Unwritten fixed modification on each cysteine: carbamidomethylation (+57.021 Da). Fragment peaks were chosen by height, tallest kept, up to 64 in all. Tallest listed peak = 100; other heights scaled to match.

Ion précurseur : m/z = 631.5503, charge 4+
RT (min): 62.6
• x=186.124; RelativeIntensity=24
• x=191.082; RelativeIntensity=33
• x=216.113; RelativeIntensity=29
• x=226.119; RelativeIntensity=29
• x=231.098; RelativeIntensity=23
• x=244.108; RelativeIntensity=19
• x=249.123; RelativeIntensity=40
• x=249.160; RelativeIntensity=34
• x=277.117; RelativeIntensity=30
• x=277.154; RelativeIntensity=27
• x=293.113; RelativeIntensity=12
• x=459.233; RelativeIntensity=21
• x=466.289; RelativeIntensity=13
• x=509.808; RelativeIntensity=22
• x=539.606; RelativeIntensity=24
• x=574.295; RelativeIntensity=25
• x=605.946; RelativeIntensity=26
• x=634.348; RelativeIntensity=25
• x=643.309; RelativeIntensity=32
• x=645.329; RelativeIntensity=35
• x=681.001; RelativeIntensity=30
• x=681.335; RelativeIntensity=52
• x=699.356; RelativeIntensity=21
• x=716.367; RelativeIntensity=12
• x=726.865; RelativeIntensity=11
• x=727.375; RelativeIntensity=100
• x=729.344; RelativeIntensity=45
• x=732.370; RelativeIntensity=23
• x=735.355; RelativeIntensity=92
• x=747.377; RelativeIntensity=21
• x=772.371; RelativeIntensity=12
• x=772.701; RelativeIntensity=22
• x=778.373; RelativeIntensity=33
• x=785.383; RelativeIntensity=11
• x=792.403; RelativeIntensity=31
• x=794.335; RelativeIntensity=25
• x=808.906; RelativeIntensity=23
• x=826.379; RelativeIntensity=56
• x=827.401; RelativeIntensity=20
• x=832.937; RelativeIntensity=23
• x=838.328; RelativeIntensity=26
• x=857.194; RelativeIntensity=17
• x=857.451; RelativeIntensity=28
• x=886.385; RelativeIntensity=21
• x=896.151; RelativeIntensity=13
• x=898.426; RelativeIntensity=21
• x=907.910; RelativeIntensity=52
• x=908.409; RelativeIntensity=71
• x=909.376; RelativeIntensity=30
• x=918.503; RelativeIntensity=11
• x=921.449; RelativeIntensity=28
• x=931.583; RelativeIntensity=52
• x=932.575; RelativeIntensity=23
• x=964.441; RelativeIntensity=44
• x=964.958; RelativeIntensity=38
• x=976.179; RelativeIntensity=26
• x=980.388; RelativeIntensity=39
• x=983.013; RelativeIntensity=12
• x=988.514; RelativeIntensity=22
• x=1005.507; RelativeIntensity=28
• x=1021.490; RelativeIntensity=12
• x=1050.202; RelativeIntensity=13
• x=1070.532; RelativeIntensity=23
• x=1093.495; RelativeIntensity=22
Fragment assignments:
y7	794.335
y12++	729.344
y14++ +GH	826.379
y15++ +Y	907.910
y16++ +L	964.441
y16+++	643.309
y17+++ +L	681.001
y18+++ +Y	735.355
y19+++ +E	778.373
b1 +(carb)-F	191.082
y2-H2O	186.124
y17+++ iso1	681.335
y15++ iso1	908.409
Candidate: (carb)-FEYLLYGHHREQIACQACGK [90%]
Calculated mass: 2522.1583 Da | Precursor error: +5.4 ppm | Cleavages seen: 8 of 19 | Protein: Zinc finger and BTB domain-containing protein 14 (ZBTB14, O43829) | Position in protein: 265-284 | Protein's organism: Homo sapiens | Order not fixed by the main ion series: G7-H8, H9-I13, A14-K20

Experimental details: Source organism: Homo sapiens. Peptides were generated by digestion with trypsin. Which fragmentation method? HCD.